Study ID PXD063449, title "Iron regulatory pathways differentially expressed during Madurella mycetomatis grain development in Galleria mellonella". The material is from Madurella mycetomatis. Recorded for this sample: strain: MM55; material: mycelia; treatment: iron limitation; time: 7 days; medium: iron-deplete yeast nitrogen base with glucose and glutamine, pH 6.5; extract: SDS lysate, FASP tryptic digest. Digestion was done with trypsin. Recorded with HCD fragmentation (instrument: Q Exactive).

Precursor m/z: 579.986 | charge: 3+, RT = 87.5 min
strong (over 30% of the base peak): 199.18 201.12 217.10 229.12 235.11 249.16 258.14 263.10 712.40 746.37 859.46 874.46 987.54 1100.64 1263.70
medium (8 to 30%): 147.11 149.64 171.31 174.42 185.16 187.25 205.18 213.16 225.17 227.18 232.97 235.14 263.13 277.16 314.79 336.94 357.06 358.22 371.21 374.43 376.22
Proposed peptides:
1) FDLVYLILDRVDEK, 90%
Mods: none
Matched intensity: 42%
Bonds covered: 6 of 13
Source protein: DNA helicase (MMYC01_204575, A0A175W509)
Residues: 767-780
Annotated peaks: b2 263.10, y8 987.54, y9 1100.64, a2 235.11, y7 874.46, y10 1263.70, y2-H2O 258.14, int. LVY 376.22, int. DRV 371.21, y1 147.11